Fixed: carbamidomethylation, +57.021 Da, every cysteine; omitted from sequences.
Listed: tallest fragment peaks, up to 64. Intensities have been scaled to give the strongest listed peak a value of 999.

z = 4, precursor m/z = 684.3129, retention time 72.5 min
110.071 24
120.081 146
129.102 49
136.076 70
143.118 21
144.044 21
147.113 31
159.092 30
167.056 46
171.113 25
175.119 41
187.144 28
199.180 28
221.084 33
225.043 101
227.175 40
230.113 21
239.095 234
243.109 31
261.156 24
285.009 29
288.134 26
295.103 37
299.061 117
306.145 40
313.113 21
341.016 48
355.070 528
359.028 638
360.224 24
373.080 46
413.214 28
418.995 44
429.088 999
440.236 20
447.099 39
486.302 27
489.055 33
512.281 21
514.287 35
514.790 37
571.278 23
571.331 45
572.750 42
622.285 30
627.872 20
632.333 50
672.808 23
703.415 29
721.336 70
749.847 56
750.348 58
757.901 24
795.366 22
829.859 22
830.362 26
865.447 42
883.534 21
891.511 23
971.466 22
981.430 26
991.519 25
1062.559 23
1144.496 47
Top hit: VANQVTWYNCGPTVYDASHMGHAR
Assignment confidence: 0.90
PTMs: only the fixed ones; Formula: C118H172N36O36S2; Monoisotopic mass: 2733.2176 Da; Matched intensity: 16%; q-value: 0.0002; Taxon: Phaffia rhodozyma; Precursor neutral mass: 2733.222 Da
What each peak is:
mz,ion
110.071,Imm-H
136.076,Imm-Y
143.118,a2
159.092,Imm-W
171.113,b2
175.119,y1
413.214,b4
440.236,y4
512.281,b5
571.278,y5
572.750,y10²⁺
622.285,y11²⁺
672.808,y12²⁺
721.336,y13²⁺
749.847,y14²⁺
750.348,y14²⁺ isotope
795.366,y7
829.859,y15²⁺
830.362,b22³⁺
981.430,y9
1144.496,y10

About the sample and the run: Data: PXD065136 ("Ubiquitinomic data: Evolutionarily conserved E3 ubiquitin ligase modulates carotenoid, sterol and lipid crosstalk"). This sample is of Phaffia rhodozyma origin. Sample conditions: strain: CBS 6938; genotype: wild type; material: cells; time: 12 h culture; extract: K-ε-GG ubiquitin remnant peptide enrichment. enzyme=trypsin. Instrument: Q Exactive HF-X, HCD.